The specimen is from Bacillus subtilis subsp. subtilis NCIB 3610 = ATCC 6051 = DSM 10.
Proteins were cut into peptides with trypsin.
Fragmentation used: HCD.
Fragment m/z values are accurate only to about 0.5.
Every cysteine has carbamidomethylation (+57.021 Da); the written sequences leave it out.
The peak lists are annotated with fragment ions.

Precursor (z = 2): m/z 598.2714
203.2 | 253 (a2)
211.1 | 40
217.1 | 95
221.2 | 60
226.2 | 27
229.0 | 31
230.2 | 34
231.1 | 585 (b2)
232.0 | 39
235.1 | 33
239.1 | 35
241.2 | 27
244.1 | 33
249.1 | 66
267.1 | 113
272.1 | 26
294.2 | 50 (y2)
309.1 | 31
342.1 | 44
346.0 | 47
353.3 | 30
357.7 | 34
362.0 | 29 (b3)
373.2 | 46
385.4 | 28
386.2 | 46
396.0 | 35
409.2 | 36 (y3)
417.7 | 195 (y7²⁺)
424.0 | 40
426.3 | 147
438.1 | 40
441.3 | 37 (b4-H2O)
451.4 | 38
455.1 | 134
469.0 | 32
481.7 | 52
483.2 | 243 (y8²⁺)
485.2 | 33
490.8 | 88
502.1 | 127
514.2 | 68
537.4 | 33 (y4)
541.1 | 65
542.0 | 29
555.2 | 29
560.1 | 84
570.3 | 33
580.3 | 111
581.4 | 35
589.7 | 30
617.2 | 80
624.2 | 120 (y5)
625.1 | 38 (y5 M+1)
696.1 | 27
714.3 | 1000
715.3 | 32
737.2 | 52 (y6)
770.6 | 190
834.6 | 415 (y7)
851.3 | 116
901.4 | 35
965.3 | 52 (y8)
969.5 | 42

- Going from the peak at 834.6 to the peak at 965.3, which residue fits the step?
  The gap is 130.7, which matches methionine (M), residue mass 131.0.

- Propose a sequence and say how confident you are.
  {"TEMPISQDM(ox)K": "99%"}

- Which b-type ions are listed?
  b2 and b3.